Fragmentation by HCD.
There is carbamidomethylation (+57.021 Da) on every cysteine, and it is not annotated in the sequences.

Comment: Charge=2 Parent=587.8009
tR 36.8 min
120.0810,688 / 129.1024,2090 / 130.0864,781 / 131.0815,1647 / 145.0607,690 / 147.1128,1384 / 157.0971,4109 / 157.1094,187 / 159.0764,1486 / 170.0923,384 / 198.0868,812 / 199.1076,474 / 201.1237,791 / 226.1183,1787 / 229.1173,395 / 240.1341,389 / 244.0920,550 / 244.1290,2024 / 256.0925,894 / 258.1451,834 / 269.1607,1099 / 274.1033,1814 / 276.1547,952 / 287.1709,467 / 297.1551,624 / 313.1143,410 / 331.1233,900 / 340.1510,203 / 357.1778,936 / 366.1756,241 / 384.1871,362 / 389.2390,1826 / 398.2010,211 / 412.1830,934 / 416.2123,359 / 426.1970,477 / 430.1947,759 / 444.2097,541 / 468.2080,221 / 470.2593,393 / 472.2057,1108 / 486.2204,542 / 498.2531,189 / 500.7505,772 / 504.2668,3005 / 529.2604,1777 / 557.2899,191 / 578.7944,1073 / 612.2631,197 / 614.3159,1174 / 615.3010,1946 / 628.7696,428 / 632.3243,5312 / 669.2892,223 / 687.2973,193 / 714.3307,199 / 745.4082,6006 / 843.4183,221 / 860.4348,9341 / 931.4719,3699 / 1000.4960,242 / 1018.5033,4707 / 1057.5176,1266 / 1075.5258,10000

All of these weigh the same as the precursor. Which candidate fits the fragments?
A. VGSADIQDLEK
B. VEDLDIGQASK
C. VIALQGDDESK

Best fit: A
Matched b and y ions per candidate: 13 for A, 3 for B and 2 for C.

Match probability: 99%
Peak assignments: 1075.5258 -> y10, 860.4348 -> y7, 745.4082 -> y6, 632.3243 -> y5, 1018.5033 -> y9, 157.0971 -> b2, 931.4719 -> y8, 504.2668 -> y4, 129.1024 -> a2, 244.1290 -> b3, 615.3010 -> y5-NH3, 389.2390 -> y3, 274.1033 -> internal SAD, 226.1183 -> b3-H2O, 529.2604 -> y10-H2O++, 131.0815 -> internal SA-CO, 159.0764 -> internal SA, 147.1128 -> y1, 1057.5176 -> y10-H2O, 614.3159 -> y5-H2O, 472.2057 -> internal DIQD, 578.7944 -> parent-H2O++, 276.1547 -> y2, 357.1778 -> internal DIQ, 412.1830 -> b5-H2O, 331.1233 -> internal GSAD, 256.0925 -> internal SAD-H2O, 258.1451 -> y2-H2O, 201.1237 -> internal DI-CO, 130.0864 -> y1-NH3, 500.7505 -> y9-H2O++, 430.1947 -> b5, 145.0607 -> internal GS, 297.1551 -> b4-H2O, 244.0920 -> internal QD, 486.2204 -> internal QDLE, 229.1173 -> internal DI, 470.2593 -> internal IQDL, 1000.4960 -> y9-H2O